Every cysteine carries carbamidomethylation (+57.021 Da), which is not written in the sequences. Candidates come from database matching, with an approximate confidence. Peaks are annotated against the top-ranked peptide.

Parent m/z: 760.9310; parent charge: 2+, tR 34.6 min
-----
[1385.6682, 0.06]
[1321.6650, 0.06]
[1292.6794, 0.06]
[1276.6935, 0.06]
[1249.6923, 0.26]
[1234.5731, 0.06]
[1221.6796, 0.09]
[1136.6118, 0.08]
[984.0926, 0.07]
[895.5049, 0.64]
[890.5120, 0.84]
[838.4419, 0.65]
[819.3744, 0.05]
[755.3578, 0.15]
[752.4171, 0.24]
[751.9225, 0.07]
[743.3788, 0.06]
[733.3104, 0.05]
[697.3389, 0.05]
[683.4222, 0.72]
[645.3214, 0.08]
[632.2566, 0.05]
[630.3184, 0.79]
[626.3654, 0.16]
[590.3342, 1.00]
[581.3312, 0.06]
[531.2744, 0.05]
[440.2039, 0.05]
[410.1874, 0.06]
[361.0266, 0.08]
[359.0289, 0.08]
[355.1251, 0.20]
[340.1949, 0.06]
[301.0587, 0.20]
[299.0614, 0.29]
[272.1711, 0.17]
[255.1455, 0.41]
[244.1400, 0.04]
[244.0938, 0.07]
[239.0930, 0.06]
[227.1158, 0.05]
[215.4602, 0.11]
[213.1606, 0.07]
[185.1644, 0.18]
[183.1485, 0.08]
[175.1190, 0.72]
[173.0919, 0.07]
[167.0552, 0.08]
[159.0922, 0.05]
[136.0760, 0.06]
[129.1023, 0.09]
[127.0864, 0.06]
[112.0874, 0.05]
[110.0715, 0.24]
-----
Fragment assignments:
* 590.3342 = y11^2
* 683.4222 = y7
* 175.1190 = y1
* 838.4419 = b7
* 895.5049 = y9
* 255.1455 = y2-NH3
* 1249.6923 = b12
* 752.4171 = parent-NH3^2
* 185.1644 = a2
* 272.1711 = y2
* 626.3654 = b5
* 1136.6118 = b11
* 213.1606 = b2
* 751.9225 = parent-H2O^2
* 581.3312 = y11-H2O^2
* 112.0874 = immonium R-NH3
Top candidate: LVEQRPDGLAGLPR (near certain, 99%)
Monoisotopic mass: 1519.8471 Da | Matched intensity: 54% | Backbone bonds with an ion: 7 of 13 | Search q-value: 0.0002 | Residues the ladder does not order: L1-V2, Q4-R5, P6-D7, G8-G11

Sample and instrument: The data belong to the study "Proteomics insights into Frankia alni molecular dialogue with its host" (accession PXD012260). The sample comes from Frankia alni ACN14a. Experimental condition: strain: ACN14a. Protease for the digest: trypsin. Spectrometer: Q Exactive.